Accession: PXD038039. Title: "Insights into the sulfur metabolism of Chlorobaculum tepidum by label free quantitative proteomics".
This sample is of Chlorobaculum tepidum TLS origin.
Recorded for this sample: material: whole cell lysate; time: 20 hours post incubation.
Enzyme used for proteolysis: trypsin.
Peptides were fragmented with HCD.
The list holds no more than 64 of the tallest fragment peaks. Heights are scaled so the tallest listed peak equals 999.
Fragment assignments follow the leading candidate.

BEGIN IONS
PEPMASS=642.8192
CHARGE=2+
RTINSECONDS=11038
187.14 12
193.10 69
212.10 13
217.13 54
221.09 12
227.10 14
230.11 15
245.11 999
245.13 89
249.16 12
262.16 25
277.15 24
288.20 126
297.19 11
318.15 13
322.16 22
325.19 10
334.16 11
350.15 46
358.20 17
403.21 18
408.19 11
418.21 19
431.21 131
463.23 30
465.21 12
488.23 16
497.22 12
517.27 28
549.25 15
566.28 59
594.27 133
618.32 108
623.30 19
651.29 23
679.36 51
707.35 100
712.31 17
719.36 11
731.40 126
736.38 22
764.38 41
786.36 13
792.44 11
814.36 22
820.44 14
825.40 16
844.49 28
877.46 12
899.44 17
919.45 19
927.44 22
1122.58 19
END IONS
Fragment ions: 245.11 -> y2; 358.20 -> y3; 221.09 -> b2; 318.15 -> b3; 465.21 -> b4; 651.29 -> b5; 814.36 -> b6; 927.44 -> b7; 227.10 -> y2-18; 193.10 -> a2; 623.30 -> a5; 786.36 -> a6; 899.44 -> a7; 217.13 -> PF-28 internal; 245.13 -> PF internal; 249.16 -> YL-28 internal; 277.15 -> YL internal; 322.16 -> WY-28 internal; 334.16 -> FW internal; 350.15 -> WY internal; 408.19 -> YPF internal; 431.21 -> PFW internal; 463.23 -> WYL internal; 497.22 -> FWY internal; 594.27 -> YPFW internal; 707.35 -> PFWYL internal; 820.44 -> PFWYLI internal
Putative peptide: GYPFWYLIPE
Probability: 99%
Formula: C67H85N11O15
Bonds covered: 7 of 9
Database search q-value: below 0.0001
Source protein: Sulfide-quinone reductase, putative (CT0117, Q8KG51)
Residues: 476-485
Residues whose order the peaks leave open: G1-Y2, P9-E10